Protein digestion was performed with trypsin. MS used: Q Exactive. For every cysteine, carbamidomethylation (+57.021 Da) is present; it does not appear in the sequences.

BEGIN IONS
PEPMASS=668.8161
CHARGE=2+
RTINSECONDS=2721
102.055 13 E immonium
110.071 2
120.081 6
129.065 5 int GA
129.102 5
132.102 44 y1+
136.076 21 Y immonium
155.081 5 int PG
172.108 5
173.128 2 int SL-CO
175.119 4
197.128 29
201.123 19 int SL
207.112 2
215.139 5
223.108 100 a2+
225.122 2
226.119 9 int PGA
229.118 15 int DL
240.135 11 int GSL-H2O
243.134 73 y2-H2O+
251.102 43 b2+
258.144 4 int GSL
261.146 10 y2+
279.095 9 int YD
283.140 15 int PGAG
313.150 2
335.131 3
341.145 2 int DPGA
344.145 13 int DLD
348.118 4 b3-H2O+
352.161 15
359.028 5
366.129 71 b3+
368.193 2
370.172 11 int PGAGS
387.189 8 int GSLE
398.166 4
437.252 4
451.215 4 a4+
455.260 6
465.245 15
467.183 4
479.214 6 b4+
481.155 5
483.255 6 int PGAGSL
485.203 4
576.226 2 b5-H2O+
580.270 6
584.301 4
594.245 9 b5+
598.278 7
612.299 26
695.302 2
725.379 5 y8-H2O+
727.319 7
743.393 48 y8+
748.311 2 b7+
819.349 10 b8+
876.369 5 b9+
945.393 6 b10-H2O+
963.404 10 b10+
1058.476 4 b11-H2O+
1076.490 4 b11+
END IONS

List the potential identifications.
SYDLDPGAGSLEI
Estimated probability: 0.99

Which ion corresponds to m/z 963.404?
The signal at m/z 963.404 is annotated b10+: the first 10 residues (SYDLDPGAGS), charge 1+.

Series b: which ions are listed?
b2, b3, b4, b5, b7, b8, b9, b10 and b11.

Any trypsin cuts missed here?
Missed sites: 0.

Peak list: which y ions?
y1, y2 and y8.